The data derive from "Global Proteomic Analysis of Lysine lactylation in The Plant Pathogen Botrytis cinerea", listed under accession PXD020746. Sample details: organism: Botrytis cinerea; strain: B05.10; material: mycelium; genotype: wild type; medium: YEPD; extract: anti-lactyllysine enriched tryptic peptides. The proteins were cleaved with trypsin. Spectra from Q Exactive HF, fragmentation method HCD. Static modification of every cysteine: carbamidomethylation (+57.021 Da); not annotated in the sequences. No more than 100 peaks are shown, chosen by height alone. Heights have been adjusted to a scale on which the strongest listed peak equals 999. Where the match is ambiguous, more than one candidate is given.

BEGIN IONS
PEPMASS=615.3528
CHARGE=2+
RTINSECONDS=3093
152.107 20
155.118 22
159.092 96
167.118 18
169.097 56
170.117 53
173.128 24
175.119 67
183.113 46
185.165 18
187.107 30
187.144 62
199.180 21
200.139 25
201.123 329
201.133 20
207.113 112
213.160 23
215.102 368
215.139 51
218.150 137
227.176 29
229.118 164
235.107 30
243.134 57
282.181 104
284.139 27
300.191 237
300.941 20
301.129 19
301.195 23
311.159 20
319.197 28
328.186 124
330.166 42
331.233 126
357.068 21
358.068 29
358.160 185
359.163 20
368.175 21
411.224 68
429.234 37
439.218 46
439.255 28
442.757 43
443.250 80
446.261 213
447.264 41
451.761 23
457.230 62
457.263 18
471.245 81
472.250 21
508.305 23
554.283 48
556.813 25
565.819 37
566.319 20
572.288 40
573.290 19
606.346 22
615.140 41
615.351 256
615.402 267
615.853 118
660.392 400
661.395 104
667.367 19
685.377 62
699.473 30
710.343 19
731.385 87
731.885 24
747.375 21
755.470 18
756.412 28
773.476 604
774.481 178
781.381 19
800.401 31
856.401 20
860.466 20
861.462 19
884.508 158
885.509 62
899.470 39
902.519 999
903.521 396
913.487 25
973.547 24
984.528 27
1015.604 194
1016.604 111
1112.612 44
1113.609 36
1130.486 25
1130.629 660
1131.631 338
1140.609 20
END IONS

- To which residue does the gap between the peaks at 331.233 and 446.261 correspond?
  The distance between the peaks is 115.028, which fits the residue mass of aspartate (D), 115.027.

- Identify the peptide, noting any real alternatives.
  VDLELK[+86.0368]DLAK
Match confidence: 90%
Other contenders: n/a

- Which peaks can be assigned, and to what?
  y(2) 218.150
y(3) 331.233
y(4) 446.261
y(5) 660.392
y(6) 773.476
y(7) 902.519
y(7)++ 451.761
y(8) 1015.604
y(8)++ 508.305
y(9) 1130.629
y(9)++ 565.819
b(2) 215.102
b(3) 328.186
b(4) 457.230
b(7) 899.470
y(2)-H2O 200.139
y(2)-NH3 201.123
y(4)-NH3 429.234
y(6)-H2O 755.470
y(7)-H2O 884.508
y(7)-H2O++ 442.757
y(7)-NH3++ 443.250
y(9)-H2O 1112.612
y(9)-H2O++ 556.813
b(4)-H2O 439.218
a(2) 187.107
a(3) 300.191
parent-H2O++ 606.346
parent++ 615.351
internal-LE-CO 215.139
internal-DL 229.118
internal-LE 243.134
internal-K[+86.0368]D 330.166
internal-DLE 358.160
internal-ELK[+86.0368]-H2O 439.255
internal-ELK[+86.0368] 457.263
internal-DLEL 471.245
a(3) isotope 301.195
internal-DLE isotope 359.163
y(4) isotope 447.264
internal-DLEL isotope 472.250
y(9)++ isotope 566.319
parent++ isotope 615.853
y(5) isotope 661.395
y(6) isotope 774.481
y(7)-H2O isotope 885.509
y(7) isotope 903.521
y(8) isotope 1016.604
y(9)-H2O isotope 1113.609
y(9) isotope 1131.631

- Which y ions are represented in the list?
  y2, y3, y4, y5, y6, y7, y8 and y9.

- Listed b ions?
  b2, b3, b4 and b7.